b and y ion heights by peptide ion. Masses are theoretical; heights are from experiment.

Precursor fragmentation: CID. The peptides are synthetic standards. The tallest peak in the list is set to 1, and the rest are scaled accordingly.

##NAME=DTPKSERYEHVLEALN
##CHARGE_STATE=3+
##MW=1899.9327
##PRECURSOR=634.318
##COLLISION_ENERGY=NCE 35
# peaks
217.082 (int. 0.01) (b2+)
221.618 (int. 0.01) (b4++)
246.145 (int. 0.04) (y2+)
265.134 (int. 0.01) (b5++)
314.135 (int. 0.01) (b3+)
317.182 (int. 0.02) (y3+)
398.222 (int. 0.01) (y7++)
407.706 (int. 0.01) (b7++)
442.230 (int. 0.01) (b4+)
446.225 (int. 0.03) (y4+)
489.238 (int. 0.01) (b8++)
529.262 (int. 0.13) (b5+)
559.309 (int. 0.03) (y5+)
658.304 (int. 0.02) (b6+)
658.377 (int. 0.02) (y6+)
671.823 (int. 0.08) (b11++)
686.846 (int. 0.01) (y11++)
728.365 (int. 0.10) (b12++)
730.362 (int. 0.02) (y12++)
792.886 (int. 0.16) (b13++)
795.436 (int. 0.01) (y7+)
814.405 (int. 0.03) (b7+)
828.405 (int. 0.87) (b14++)
842.936 (int. 0.08) (y14++)
884.947 (int. 1.00) (b15++)
893.460 (int. 0.01) (y15++)
924.479 (int. 0.01) (y8+)
977.469 (int. 0.01) (b8+)
1087.542 (int. 0.01) (y9+)
1106.511 (int. 0.01) (b9+)
1243.570 (int. 0.01) (b10+)
1243.643 (int. 0.01) (y10+)
1342.639 (int. 0.01) (b11+)
1455.723 (int. 0.01) (b12+)

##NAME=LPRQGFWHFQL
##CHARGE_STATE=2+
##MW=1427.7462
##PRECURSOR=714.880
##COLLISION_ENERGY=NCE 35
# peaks
211.144 (int. 0.01) (b2+)
260.160 (int. 0.04) (y2+)
350.200 (int. 0.02) (b6++)
367.245 (int. 0.03) (b3+)
407.229 (int. 0.10) (y3+)
439.221 (int. 0.01) (y6++)
443.240 (int. 0.01) (b7++)
495.304 (int. 0.04) (b4+)
511.770 (int. 0.43) (b8++)
544.288 (int. 0.23) (y4+)
552.325 (int. 0.04) (b5+)
585.304 (int. 0.54) (b9++)
609.812 (int. 0.10) (y9++)
649.333 (int. 1.00) (b10++)
658.338 (int. 0.48) (y10++)
699.394 (int. 0.23) (b6+)
730.367 (int. 0.07) (y5+)
877.436 (int. 0.02) (y6+)
885.473 (int. 0.39) (b7+)
934.457 (int. 0.03) (y7+)
1022.532 (int. 0.51) (b8+)
1062.516 (int. 0.03) (y8+)
1169.600 (int. 0.28) (b9+)
1218.617 (int. 0.02) (y9+)
1315.669 (int. 0.01) (y10+)

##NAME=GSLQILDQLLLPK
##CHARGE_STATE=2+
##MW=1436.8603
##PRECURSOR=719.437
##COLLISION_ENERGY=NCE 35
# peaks
244.166 (int. 0.39) (y2+)
258.145 (int. 0.01) (b3+)
356.242 (int. 0.01) (y6++)
357.250 (int. 0.67) (y3+)
386.203 (int. 0.02) (b4+)
470.297 (int. 0.10) (y8++)
470.334 (int. 0.10) (y4+)
499.287 (int. 0.06) (b5+)
526.839 (int. 0.01) (y9++)
583.418 (int. 0.07) (y5+)
590.869 (int. 0.04) (y10++)
612.372 (int. 0.08) (b6+)
647.411 (int. 0.02) (y11++)
690.927 (int. 0.05) (y12++)
711.476 (int. 0.05) (y6+)
727.398 (int. 0.01) (b7+)
826.503 (int. 0.16) (y7+)
855.457 (int. 0.05) (b8+)
939.587 (int. 0.21) (y8+)
968.541 (int. 0.11) (b9+)
1052.671 (int. 0.08) (y9+)
1081.625 (int. 0.96) (b10+)
1180.730 (int. 0.01) (y10+)
1194.709 (int. 1.00) (b11+)
1291.762 (int. 0.01) (b12+)

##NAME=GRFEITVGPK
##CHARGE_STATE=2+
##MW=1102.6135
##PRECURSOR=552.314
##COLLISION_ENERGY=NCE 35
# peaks
214.130 (int. 0.10) (b2+)
244.166 (int. 0.35) (y2+)
251.155 (int. 0.01) (y5++)
301.187 (int. 0.78) (y3+)
302.166 (int. 0.07) (b5++)
307.697 (int. 0.01) (y6++)
352.690 (int. 0.01) (b6++)
361.198 (int. 0.03) (b3+)
372.219 (int. 0.01) (y7++)
400.255 (int. 0.26) (y4+)
402.224 (int. 0.01) (b7++)
430.735 (int. 0.02) (b8++)
445.753 (int. 0.02) (y8++)
479.261 (int. 0.02) (b9++)
490.241 (int. 0.33) (b4+)
501.303 (int. 0.26) (y5+)
603.325 (int. 0.19) (b5+)
614.387 (int. 0.38) (y6+)
704.373 (int. 0.30) (b6+)
743.430 (int. 0.17) (y7+)
803.441 (int. 0.69) (b7+)
860.462 (int. 1.00) (b8+)
890.498 (int. 0.43) (y8+)
957.515 (int. 0.02) (b9+)
1046.599 (int. 0.01) (y9+)

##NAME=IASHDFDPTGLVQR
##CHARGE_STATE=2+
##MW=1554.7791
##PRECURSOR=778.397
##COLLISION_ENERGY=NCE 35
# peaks
272.160 (int. 0.01) (b3+)
303.178 (int. 0.02) (y2+)
402.246 (int. 0.05) (y3+)
409.219 (int. 0.04) (b4+)
442.201 (int. 0.01) (b8++)
443.243 (int. 0.01) (y8++)
515.330 (int. 0.09) (y4+)
521.235 (int. 0.01) (b10++)
524.246 (int. 0.12) (b5+)
572.352 (int. 0.05) (y5+)
574.291 (int. 0.01) (y10++)
577.777 (int. 0.01) (b11++)
627.312 (int. 0.01) (b12++)
642.820 (int. 0.29) (y11++)
671.315 (int. 0.10) (b6+)
673.399 (int. 0.06) (y6+)
686.336 (int. 0.32) (y12++)
691.341 (int. 0.01) (b13++)
721.855 (int. 0.10) (y13++)
770.452 (int. 1.00) (y7+)
786.342 (int. 0.24) (b7+)
883.394 (int. 0.01) (b8+)
885.479 (int. 0.18) (y8+)
984.442 (int. 0.02) (b9+)
1032.547 (int. 0.24) (y9+)
1041.464 (int. 0.01) (b10+)
1147.574 (int. 0.26) (y10+)
1154.548 (int. 0.04) (b11+)
1253.616 (int. 0.03) (b12+)
1284.633 (int. 0.01) (y11+)
1371.665 (int. 0.01) (y12+)
1381.675 (int. 0.03) (b13+)
1442.702 (int. 0.01) (y13+)

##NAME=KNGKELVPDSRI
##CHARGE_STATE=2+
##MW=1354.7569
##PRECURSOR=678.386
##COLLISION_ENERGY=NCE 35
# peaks
243.145 (int. 0.03) (b2+)
288.203 (int. 0.01) (y2+)
300.167 (int. 0.02) (b3+)
375.235 (int. 1.00) (y3+)
385.232 (int. 0.02) (b7++)
400.237 (int. 0.04) (y7++)
428.262 (int. 0.11) (b4+)
490.262 (int. 0.02) (y4+)
491.272 (int. 0.02) (b9++)
528.806 (int. 0.06) (y9++)
557.304 (int. 0.18) (b5+)
557.317 (int. 0.18) (y10++)
587.315 (int. 0.60) (y5+)
612.838 (int. 0.29) (b11++)
614.338 (int. 0.40) (y11++)
686.383 (int. 0.15) (y6+)
769.457 (int. 0.46) (b7+)
799.467 (int. 0.36) (y7+)
866.509 (int. 0.03) (b8+)
928.510 (int. 0.44) (y8+)
981.536 (int. 0.87) (b9+)
1056.605 (int. 0.03) (y9+)
1068.568 (int. 0.01) (b10+)
1113.626 (int. 0.14) (y10+)
1224.670 (int. 0.01) (b11+)
1227.669 (int. 0.05) (y11+)

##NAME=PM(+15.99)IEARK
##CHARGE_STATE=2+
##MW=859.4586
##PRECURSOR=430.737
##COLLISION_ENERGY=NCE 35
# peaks
147.113 (int. 0.10) (y1+)
245.095 (int. 0.23) (b2+)
252.150 (int. 0.01) (y4++)
303.214 (int. 0.09) (y2+)
357.684 (int. 0.53) (b6++)
374.251 (int. 1.00) (y3+)
382.210 (int. 0.24) (y6++)
487.222 (int. 0.17) (b4+)
503.294 (int. 0.16) (y4+)
558.259 (int. 0.06) (b5+)
616.378 (int. 0.42) (y5+)
714.360 (int. 0.14) (b6+)
763.413 (int. 0.08) (y6+)

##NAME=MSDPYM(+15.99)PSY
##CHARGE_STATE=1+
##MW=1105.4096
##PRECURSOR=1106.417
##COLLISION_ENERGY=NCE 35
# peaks
334.107 (int. 0.01) (b3+)
366.166 (int. 0.02) (y3+)
431.159 (int. 0.01) (b4+)
513.201 (int. 0.06) (y4+)
594.223 (int. 0.01) (b5+)
676.265 (int. 0.01) (y5+)
741.258 (int. 1.00) (b6+)
773.317 (int. 0.37) (y6+)
838.311 (int. 0.03) (b7+)
888.344 (int. 0.14) (y7+)
925.343 (int. 0.15) (b8+)
975.376 (int. 0.01) (y8+)

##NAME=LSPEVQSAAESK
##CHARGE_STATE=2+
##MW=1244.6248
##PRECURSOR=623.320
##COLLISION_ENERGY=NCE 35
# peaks
201.123 (int. 0.03) (b2+)
234.145 (int. 0.02) (y2+)
298.176 (int. 0.33) (b3+)
363.187 (int. 0.07) (y3+)
410.214 (int. 0.01) (y8++)
427.219 (int. 0.01) (b4+)
434.225 (int. 0.01) (y4+)
474.735 (int. 0.08) (y9++)
505.262 (int. 0.01) (y5+)
523.262 (int. 0.01) (y10++)
566.778 (int. 0.01) (y11++)
592.294 (int. 0.14) (y6+)
720.352 (int. 0.01) (y7+)
812.415 (int. 0.01) (b8+)
883.452 (int. 0.01) (b9+)
948.463 (int. 1.00) (y9+)
1045.516 (int. 0.01) (y10+)
1099.527 (int. 0.03) (b11+)

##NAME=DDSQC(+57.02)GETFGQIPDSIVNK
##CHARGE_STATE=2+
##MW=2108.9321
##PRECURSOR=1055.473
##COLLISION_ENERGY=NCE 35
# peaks
318.093 (int. 0.01) (b3+)
360.224 (int. 0.04) (y3+)
446.152 (int. 0.01) (b4+)
473.308 (int. 0.02) (y4+)
535.796 (int. 0.01) (y10++)
560.340 (int. 0.06) (y5+)
606.182 (int. 0.02) (b5+)
609.330 (int. 0.01) (y11++)
663.204 (int. 0.01) (b6+)
675.367 (int. 0.02) (y6+)
724.375 (int. 0.01) (y13++)
772.420 (int. 1.00) (y7+)
792.246 (int. 0.04) (b7+)
832.901 (int. 0.01) (y15++)
885.504 (int. 0.24) (y8+)
893.294 (int. 0.07) (b8+)
896.930 (int. 0.01) (y16++)
940.446 (int. 0.06) (y17++)
997.960 (int. 0.01) (y18++)
1013.563 (int. 0.03) (y9+)
1040.363 (int. 0.08) (b9+)
1070.584 (int. 0.21) (y10+)
1097.384 (int. 0.02) (b10+)
1217.652 (int. 0.09) (y11+)
1225.443 (int. 0.10) (b11+)
1318.700 (int. 0.11) (y12+)
1338.527 (int. 0.48) (b12+)
1435.579 (int. 0.01) (b13+)
1447.743 (int. 0.01) (y13+)
1504.764 (int. 0.04) (y14+)
1550.606 (int. 0.01) (b14+)
1637.638 (int. 0.01) (b15+)
1664.795 (int. 0.02) (y15+)
1750.722 (int. 0.03) (b16+)
1849.791 (int. 0.04) (b17+)
1963.834 (int. 0.01) (b18+)